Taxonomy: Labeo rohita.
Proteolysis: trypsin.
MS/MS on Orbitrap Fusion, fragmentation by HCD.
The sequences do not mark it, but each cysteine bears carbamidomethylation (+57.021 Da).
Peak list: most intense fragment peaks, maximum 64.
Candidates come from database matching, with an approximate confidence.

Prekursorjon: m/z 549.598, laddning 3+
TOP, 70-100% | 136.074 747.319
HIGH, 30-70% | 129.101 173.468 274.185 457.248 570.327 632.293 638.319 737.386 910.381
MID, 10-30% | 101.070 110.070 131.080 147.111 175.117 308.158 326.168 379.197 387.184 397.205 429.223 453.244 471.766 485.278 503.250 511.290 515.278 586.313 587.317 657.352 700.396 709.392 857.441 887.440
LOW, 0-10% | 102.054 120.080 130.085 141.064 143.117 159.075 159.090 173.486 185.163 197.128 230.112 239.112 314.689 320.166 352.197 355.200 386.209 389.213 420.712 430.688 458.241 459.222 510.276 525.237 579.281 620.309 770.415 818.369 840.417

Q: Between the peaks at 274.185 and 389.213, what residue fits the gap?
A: The gap amounts to 115.028; the matching residue is aspartate (D) at residue mass 115.027.

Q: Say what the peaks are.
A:
101.07 → Q immonium
102.05 → E immonium
110.07 → H immonium
131.08 → internal TG-CO
136.07 → Y immonium
141.06 → internal TG-H2O
159.08 → internal TG
175.12 → y1
197.13 → b2-H2O
239.11 → internal TH
274.19 → y2
352.20 → b3
389.21 → y3
453.24 → b4
503.25 → y4
620.31 → b6-H2O
632.29 → y5
638.32 → b6
709.39 → a7
737.39 → b7
747.32 → y6
910.38 → y7

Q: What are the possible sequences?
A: {"ITHTGQVYDENDVR": "secure"}

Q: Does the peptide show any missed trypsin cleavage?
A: No.

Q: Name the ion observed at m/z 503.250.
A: m/z 503.250 is labelled y4, which refers to the last 4 residues (NDVR), charge 1+.